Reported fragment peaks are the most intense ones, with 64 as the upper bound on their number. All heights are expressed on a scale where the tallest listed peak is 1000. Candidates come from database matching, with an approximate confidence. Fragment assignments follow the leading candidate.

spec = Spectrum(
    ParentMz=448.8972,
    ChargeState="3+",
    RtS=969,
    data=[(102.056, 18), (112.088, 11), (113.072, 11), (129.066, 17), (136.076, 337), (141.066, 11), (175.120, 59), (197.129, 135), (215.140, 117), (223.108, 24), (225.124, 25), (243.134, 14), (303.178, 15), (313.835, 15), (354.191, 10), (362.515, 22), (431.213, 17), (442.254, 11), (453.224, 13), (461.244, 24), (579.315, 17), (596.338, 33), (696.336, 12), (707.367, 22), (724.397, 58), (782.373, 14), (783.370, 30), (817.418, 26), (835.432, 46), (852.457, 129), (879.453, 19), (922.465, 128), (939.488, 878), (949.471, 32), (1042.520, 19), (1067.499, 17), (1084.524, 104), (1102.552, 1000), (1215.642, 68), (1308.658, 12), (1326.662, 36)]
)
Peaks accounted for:
y(1) +R	175.120
y(2) +Q	303.178
y(4) +HR	596.338
y(5) +Q	724.397
y(6) +Q	852.457
y(7) +S	939.488
y(7)(3+)	313.835
y(8) +Y	1102.552
y(9) +L	1215.642
b(2) +EL	243.134
y(3)-17	442.254
y(4)-17	579.315
y(5)-17	707.367
y(5)-17(2+)	354.191
y(6)-17	835.432
y(7)-17	922.465
y(7)-18(2+)	461.244
b(2)-18	225.124
a(1)	102.056
a(2)	215.140
immonium R-17	112.088
immonium Y	136.076
Best candidate: ELYSQQHRQR
Confidence: 99%
Theoretical neutral mass: 1343.6694 Da | Mass error: +0.2 ppm | Intensity explained: 84% | Bond coverage: 8 of 9 | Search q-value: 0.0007 | Precursor neutral mass: 1343.670 Da | Order not fixed by the main ion series: H7-R8

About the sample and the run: Species of origin: Homo sapiens. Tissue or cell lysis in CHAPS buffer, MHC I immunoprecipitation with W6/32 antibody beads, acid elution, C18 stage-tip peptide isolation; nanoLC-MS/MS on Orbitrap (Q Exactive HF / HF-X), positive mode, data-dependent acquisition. Sample conditions: extract: MHC class I immunoprecipitated peptides. The peptides went into the measurement without being digested by a protease.